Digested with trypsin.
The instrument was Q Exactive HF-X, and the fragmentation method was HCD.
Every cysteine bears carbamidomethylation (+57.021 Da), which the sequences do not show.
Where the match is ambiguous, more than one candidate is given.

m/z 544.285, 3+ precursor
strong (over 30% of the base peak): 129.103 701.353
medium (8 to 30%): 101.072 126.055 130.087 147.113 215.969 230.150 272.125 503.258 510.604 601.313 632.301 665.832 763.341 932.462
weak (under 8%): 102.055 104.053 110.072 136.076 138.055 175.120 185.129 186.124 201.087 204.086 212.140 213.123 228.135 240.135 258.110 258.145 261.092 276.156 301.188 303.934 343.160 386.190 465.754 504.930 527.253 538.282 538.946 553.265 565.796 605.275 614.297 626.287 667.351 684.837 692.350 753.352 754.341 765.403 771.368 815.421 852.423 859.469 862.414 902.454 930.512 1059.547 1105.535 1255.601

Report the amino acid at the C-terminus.
That is lysine (K).

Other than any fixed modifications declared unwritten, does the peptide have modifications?
None to report.

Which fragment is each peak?
147.11 y1 +K
276.16 y2 +E
859.47 y7
930.51 y8 +A
465.75 y8++
1059.55 y9 +E
565.80 y10++ +A
601.31 y11++ +A
665.83 y12++ +E
765.40 y14++ +KA
510.60 y14+++
230.15 b2 +TK
301.19 b3 +A
701.35 b7
129.10 y1-H2O
130.09 y1-NH3
258.15 y2-H2O
692.35 y13-H2O++
212.14 b2-H2O
213.12 b2-NH3
538.28 prec-H2O+++
272.13 int AEA
343.16 int AEAA
102.06 imm E

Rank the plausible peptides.
TKAEAAEAANRELEK - 99%
Apparently also in the isolation window: QKEQEQVMEAQER [z=3] - y1 175.12, y4 503.26, y5 632.30, y6 763.34, b6 771.37, y7 862.41